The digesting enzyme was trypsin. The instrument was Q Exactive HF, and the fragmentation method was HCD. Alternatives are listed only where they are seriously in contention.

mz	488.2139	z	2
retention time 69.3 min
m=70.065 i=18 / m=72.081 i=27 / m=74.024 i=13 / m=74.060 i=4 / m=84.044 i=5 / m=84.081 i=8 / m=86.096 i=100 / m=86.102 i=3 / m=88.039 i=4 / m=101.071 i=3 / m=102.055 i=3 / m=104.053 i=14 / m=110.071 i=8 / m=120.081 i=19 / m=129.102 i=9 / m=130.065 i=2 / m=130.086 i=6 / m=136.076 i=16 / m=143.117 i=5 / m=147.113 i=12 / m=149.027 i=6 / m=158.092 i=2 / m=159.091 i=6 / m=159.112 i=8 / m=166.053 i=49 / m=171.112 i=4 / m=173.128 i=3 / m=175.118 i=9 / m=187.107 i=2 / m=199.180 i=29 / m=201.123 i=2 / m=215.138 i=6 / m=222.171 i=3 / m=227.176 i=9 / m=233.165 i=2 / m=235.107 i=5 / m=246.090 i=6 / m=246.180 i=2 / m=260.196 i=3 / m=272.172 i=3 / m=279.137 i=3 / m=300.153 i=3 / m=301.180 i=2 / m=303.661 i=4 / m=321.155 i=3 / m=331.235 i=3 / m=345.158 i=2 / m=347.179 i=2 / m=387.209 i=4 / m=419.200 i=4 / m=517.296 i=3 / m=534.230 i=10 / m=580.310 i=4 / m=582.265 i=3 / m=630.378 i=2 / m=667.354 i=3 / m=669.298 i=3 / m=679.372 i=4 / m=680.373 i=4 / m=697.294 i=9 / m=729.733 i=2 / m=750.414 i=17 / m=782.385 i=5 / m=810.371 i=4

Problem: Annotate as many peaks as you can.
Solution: 166.053 is y1 +M[Oxidation] | 279.137 is y2 +L | 419.200 is b3 +DFR | 534.230 is b4 +D | 697.294 is b5 +Y | 810.371 is b6 +L | 102.055 is y1-CH4SO | 215.138 is y2-CH4SO | 88.039 is a1 | 235.107 is a2 | 669.298 is a5 | 782.385 is a6 | 582.265 is internal FRDY | 86.096 is immonium L/I | 104.053 is immonium M | 120.081 is immonium F | 136.076 is immonium Y

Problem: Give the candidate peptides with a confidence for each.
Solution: DFRDYLM[Oxidation]
Est. probability: 0.90